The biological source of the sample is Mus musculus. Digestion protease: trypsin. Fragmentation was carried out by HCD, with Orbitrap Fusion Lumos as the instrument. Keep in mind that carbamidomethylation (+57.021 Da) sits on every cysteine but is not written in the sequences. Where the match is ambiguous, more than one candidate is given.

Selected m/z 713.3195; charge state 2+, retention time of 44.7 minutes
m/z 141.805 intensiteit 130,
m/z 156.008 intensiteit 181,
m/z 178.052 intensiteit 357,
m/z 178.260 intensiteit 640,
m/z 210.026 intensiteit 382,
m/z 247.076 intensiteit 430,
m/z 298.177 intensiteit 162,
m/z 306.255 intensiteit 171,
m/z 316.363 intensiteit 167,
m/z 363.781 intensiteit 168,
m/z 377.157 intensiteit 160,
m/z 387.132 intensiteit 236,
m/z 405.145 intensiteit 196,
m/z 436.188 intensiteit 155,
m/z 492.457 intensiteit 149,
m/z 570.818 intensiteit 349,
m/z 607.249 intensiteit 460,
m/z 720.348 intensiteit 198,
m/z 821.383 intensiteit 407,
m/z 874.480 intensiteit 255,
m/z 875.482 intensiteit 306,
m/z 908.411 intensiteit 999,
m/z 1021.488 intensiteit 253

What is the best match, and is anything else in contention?
MDASLSTLGNCEK
Conf.: 0.99
Other possibilities: -

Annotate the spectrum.
y8 908.411 | y5 607.249 | b2 247.076 | y7 821.383 | y9 1021.488 | b4-H2O 387.132 | y6 720.348 | b4 405.145 | y3 436.188

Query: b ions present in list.
b2 and b4.